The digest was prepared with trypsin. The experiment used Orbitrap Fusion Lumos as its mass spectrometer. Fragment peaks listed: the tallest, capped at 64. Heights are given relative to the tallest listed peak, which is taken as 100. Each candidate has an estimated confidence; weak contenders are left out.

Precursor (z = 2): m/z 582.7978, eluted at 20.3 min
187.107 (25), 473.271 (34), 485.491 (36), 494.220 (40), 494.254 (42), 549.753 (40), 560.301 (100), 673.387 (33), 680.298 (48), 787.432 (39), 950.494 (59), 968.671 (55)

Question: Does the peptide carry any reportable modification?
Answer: No, nothing to report.

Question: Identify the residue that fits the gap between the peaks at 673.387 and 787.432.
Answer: For a gap of 114.045, the match is asparagine (N), with residue mass 114.043.

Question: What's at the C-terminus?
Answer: Lysine (K).

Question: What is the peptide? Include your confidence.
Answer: DVYNLSTQPK (confident, 99%)

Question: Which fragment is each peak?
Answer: 473.271 y4+; 560.301 y5+; 673.387 y6+; 787.432 y7+; 950.494 y8+; 187.107 a2+

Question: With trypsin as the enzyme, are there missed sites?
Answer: It has none.

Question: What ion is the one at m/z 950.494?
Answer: The peak at m/z 950.494 is the ion y8+, which here means the last 8 residues (YNLSTQPK), charge 1+.

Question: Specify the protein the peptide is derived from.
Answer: Uncharacterized protein (SS50377_16846, V6LRR9), residues 49 to 58.

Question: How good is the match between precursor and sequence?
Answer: Against the calculated m/z of 582.7984, the error is -1.0 ppm.